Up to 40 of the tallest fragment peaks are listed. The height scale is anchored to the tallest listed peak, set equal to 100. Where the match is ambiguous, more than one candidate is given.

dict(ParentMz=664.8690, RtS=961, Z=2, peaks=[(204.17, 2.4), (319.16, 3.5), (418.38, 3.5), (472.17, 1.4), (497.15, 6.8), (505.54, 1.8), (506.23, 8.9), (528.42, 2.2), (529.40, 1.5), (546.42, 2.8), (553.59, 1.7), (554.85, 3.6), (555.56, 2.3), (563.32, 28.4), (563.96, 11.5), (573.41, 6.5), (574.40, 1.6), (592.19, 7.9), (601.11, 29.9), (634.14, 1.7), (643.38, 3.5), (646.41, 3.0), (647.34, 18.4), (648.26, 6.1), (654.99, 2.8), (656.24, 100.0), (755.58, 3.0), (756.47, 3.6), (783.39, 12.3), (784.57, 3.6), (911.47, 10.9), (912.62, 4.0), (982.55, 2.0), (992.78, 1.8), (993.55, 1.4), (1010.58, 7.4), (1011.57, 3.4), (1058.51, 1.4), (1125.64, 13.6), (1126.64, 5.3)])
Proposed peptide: NRSNTPIKVDGK, probability 0.99
Elemental formula: C55H97N19O19
Precursor error: +2.0 ppm
Share of listed intensity explained: 66%
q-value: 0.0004
Peak labels: y2 = 204.17, y3 = 319.16, y4 = 418.38, b9²⁺ = 506.23, y5-H2O = 528.42, y5 = 546.42, b10²⁺ = 563.32, b5 = 573.41, b5 13C = 574.40, parent-H2O²⁺ = 656.24, y7 = 756.47, b7 = 783.39, b7 13C = 784.57, b8 = 911.47, b8 13C = 912.62, b9 = 1010.58, b9 13C = 1011.57, b10 = 1125.64, b10 13C = 1126.64

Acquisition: The sample under study is from Mus musculus. The study asks how persistent DNA damage in macrophages lacking the ERCC1-XPF repair endonuclease drives extracellular vesicle secretion and systemic metabolic changes. For proteomics, conditioned serum-free media from Ercc1-deficient (Er1F/-) and control (Er1F/+) bone marrow-derived macrophages were separated by SDS-PAGE. Each lane was cut into gel slices and analysed by label-free LC-MS/MS. Sample conditions: run type: fraction series; material: bone marrow-derived macrophage conditioned medium; medium: serum-free medium; time: 24 hours culture; extract: SDS-PAGE gel slices, in-gel trypsin digest. Protease for the digest: trypsin. Acquisition was done on LTQ Orbitrap. Expect fragment mass errors of up to 0.5 m/z.